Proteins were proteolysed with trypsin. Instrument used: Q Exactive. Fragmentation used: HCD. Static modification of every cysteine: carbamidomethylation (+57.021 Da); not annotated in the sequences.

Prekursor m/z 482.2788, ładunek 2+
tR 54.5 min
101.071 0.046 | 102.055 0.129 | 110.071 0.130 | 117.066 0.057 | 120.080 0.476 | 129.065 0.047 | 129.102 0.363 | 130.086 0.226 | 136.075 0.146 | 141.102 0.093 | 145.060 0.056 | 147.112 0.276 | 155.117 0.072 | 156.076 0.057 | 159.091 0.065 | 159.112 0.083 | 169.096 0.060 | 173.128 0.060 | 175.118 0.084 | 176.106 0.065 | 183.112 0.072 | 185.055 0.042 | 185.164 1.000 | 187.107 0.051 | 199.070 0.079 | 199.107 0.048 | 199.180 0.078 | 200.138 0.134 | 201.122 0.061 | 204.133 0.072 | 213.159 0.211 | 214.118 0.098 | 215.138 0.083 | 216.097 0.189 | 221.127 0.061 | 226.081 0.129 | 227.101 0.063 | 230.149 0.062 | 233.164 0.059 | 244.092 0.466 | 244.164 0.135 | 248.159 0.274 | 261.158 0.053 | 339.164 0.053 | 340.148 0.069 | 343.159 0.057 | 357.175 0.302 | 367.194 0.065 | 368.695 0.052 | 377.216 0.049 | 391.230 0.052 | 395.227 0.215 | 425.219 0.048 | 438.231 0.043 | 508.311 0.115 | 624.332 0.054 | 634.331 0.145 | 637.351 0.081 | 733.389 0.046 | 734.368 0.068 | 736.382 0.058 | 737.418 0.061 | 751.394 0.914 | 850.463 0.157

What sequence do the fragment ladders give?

Precursor record: m/z 482.2788 | charge 2+ | neutral mass 962.543 Da.

y series, C-terminal residue first, counted from water plus a proton (19.018):
y1 147.112: +128.094 = K
y2 248.159: +101.047 = T
y3 395.227: +147.068 = F
y4 508.311: +113.084 = L/I
y5 637.351: +129.040 = E
y6 751.394: +114.043 = N
y7 850.463: +99.069 = V
Last y ion to whole peptide (MH+): 113.09 = L/I

So the match is LVNELFTK, and its mass works out to 962.544 Da. The steps do not tell L from I, so the letters chosen there are not shown by the ladders.

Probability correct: 0.99
What each peak is:
185.164  a2
751.394  y6
120.080  imm. F
244.092  internal-NE
129.102  y1-H2O
357.175  internal-NEL
147.112  y1
248.159  y2
130.086  y1-NH3
395.227  y3
213.159  b2
216.097  internal-NE-CO
850.463  y7
226.081  internal-NE-H2O
102.055  imm. E
508.311  y4
214.118  internal-VN
637.351  y5
734.368  y6-NH3
367.194  y6-H2O^2+
230.149  y2-H2O
233.164  internal-LF-CO
343.159  internal-VNE
339.164  internal-NEL-H2O
261.158  internal-LF
377.216  y3-H2O
733.389  y6-H2O
438.231  b4-H2O